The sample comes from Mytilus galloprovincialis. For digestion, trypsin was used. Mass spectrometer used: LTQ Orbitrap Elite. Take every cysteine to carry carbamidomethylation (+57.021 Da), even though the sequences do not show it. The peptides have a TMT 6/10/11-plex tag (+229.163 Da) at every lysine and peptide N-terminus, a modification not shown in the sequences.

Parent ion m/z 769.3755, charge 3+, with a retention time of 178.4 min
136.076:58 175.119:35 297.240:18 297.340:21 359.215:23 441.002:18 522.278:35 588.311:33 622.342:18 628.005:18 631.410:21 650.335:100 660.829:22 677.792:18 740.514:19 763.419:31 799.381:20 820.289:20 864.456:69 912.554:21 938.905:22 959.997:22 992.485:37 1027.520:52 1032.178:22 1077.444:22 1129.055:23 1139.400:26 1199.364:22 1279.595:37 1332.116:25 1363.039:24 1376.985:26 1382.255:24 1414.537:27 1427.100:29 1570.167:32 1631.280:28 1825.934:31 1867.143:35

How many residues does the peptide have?
The peptide is 17 residues long.

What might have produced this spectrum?
#1 EYQLNDSAEYYLNALDR, 99%

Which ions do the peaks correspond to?
175.12 (y1+), 588.31 (y5+), 864.46 (y7+), 1027.52 (y8+), 359.22 (b1+), 522.28 (b2+), 650.34 (b3+), 763.42 (b4+), 992.49 (b6+), 1279.60 (b9+), 622.34 (a3+), 136.08 (Y immonium)